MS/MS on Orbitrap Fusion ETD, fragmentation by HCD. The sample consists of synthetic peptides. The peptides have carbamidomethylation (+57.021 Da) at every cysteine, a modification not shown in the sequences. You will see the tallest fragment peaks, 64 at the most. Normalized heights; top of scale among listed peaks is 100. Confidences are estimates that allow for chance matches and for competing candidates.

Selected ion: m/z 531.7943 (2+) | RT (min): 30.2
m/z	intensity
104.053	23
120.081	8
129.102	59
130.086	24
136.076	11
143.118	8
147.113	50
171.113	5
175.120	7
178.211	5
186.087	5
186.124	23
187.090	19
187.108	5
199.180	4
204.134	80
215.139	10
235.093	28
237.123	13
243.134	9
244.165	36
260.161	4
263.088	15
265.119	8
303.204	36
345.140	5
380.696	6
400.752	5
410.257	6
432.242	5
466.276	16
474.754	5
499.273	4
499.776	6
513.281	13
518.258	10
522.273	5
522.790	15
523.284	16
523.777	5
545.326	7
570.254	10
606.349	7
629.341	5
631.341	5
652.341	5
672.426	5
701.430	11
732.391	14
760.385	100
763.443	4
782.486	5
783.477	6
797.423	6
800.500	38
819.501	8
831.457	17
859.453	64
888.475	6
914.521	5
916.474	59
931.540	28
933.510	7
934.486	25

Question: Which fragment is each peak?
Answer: 760.385 -> b6 | 204.134 -> y2 | 859.453 -> b7 | 129.102 -> y1-H2O | 916.474 -> b8 | 147.113 -> y1 | 800.500 -> y7 | 303.204 -> y3 | 931.540 -> y8 | 235.093 -> a2 | 130.086 -> y1-NH3 | 186.124 -> y2-H2O | 104.053 -> M immonium | 831.457 -> a7 | 523.284 -> precursor-NH3++ | 466.276 -> y8++ | 263.088 -> b2 | 522.790 -> precursor-H2O++ | 732.391 -> a6 | 701.430 -> y6 | 518.258 -> b4 | 215.139 -> internal LE-CO | 243.134 -> internal LE | 545.326 -> y5 | 783.477 -> y7-NH3 | 380.696 -> b6++ | 888.475 -> a8 | 782.486 -> y7-H2O | 187.108 -> y2-NH3 | 523.777 -> precursor-NH3++ 13C | 631.341 -> b5 | 400.752 -> y7++ | 914.521 -> y8-NH3 | 432.242 -> y4

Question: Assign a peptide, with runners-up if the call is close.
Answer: MMVRLEVGK
Match confidence: 99%

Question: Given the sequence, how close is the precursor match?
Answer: The calculated value is m/z 531.7936, and the resulting error is +1.4 ppm.

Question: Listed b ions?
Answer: b2, b4, b5, b6, b7 and b8.

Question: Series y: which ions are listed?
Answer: y1, y2, y3, y4, y5, y6, y7 and y8.

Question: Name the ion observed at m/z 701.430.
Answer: Identity of m/z 701.430: y6 - the last 6 residues (RLEVGK), charge 1+.